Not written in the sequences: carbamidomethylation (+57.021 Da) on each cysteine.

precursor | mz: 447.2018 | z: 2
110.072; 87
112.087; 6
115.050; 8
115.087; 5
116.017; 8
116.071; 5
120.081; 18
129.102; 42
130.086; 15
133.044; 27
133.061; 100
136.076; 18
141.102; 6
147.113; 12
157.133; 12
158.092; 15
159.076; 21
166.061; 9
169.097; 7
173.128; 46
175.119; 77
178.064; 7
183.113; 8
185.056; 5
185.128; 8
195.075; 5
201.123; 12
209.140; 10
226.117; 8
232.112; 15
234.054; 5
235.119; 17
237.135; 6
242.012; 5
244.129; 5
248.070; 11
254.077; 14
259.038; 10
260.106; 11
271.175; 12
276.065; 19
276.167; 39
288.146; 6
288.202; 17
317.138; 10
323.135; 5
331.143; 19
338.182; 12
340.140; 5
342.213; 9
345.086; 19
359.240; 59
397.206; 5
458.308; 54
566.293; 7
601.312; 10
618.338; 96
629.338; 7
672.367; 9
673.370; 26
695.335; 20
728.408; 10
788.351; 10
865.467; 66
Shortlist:
1. DCCVAIR, probability 0.99
Modified residues: only the fixed ones | Calculated monoisotopic mass: 892.3895 Da | Precursor mass error: -0.5 ppm | Cleavages seen: 5 of 6 | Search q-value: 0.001 | Residues whose order the peaks leave open: D1-C2
Ions assigned: 112.087 [imm. R-17] | 133.044 [imm. C(cam)] | 158.092 [y(1)-17] | 175.119 [y(1)] | 248.070 [a(2)] | 271.175 [y(2)-17] | 276.065 [b(2)] | 288.202 [y(2)] | 331.143 [int CVA] | 342.213 [y(3)-17] | 359.240 [y(3)] | 458.308 [y(4)] | 601.312 [y(5)-17] | 618.338 [y(5)]

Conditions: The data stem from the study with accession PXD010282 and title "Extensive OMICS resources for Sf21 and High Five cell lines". Species in the dataset: Spodoptera frugiperda and Trichoplusia ni. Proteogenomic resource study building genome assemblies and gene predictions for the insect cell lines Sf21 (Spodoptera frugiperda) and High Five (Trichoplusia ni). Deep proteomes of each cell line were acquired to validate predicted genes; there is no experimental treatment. Experimental condition: strain: Sf21; material: cells; extract: tryptic peptides, high pH reversed-phase prefractionated; method: MaxQuant Andromeda peak list, HCD FTMS. Enzymatic digestion was performed using trypsin. Note that fragments of known charge are reported as if singly charged.